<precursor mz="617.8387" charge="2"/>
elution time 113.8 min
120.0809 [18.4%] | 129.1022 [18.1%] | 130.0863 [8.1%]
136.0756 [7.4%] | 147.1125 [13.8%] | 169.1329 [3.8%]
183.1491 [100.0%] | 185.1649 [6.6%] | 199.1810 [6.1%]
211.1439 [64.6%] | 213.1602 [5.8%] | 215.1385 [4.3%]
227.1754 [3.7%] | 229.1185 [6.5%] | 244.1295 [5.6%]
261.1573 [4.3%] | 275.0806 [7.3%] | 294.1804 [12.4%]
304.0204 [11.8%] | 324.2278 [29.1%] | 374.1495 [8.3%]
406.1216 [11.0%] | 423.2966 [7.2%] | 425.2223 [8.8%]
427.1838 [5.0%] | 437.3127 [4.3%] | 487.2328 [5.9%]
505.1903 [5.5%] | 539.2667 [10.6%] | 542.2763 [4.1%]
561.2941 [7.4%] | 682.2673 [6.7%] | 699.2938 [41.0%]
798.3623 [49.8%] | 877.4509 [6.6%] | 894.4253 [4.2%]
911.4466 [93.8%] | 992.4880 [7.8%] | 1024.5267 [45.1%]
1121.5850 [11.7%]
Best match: LPILVC[+57.0215]NMFK [99%]
Modifications: carbamidomethylation on C6 | Molecular formula: C57H95N13O13S2 | Error: +1.2 ppm | Backbone bonds with an ion: 9 of 9 | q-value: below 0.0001 | Protein's organism: Helicobacter cinaedi
Fragment assignments:
147.1125 y1
294.1804 y2
425.2223 y3
539.2667 y4
699.2938 y5
798.3623 y6
911.4466 y7
1024.5267 y8
1121.5850 y9
561.2941 y9²⁺
211.1439 b2
324.2278 b3
437.3127 b4
129.1022 y1-H2O
130.0863 y1-NH3
682.2673 y5-NH3
894.4253 y7-NH3
183.1491 a2
185.1649 int(LV-CO)
199.1810 int(IL-CO)
213.1602 int(LV)
227.1754 int(IL)
275.0806 int(C[+57.0215]N)
374.1495 int(VC[+57.0215]N)
406.1216 int(C[+57.0215]NM)
423.2966 int(PILV)
487.2328 int(LVC[+57.0215]N)
505.1903 int(VC[+57.0215]NM)
120.0809 immonium F

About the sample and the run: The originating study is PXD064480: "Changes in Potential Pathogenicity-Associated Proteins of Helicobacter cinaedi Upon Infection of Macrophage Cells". Sampled organism(s): Helicobacter cinaedi CCUG 18818 = ATCC BAA-847. Sample details: strain: ATCC BAA-847. The digestion used trypsin. Note that the instrument was Q Exactive HF.